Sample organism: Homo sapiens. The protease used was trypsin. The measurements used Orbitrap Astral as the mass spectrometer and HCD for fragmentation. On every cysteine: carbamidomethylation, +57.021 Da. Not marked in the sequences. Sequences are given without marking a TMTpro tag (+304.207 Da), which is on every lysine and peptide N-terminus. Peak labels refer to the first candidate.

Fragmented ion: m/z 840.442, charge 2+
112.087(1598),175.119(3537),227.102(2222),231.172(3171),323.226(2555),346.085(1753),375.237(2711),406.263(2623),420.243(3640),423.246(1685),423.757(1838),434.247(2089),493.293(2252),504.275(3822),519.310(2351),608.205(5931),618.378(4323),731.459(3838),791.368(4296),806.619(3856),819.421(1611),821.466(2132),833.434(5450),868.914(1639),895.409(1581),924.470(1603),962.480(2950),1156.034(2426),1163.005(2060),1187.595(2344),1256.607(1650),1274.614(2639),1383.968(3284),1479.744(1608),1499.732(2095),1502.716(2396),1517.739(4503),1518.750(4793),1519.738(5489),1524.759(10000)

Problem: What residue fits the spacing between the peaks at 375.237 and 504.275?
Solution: Measured gap 129.038 versus residue mass 129.043: a match to glutamate (E).

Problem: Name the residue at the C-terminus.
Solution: Arginine, symbol R.

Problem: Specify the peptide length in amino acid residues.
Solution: The peptide is 12 residues long.

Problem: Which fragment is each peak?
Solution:
175.119	y_1
375.237	y_3
504.275	y_4
833.434	y_7
962.480	y_8
1187.595	y_10
1274.614	y_11
406.263	b_1
493.293	b_2
1256.607	y_11-H2O
112.087	Imm-R-NH3

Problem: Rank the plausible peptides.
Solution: TSPQELSEELSR, 99%

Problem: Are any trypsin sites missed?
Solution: No site was missed.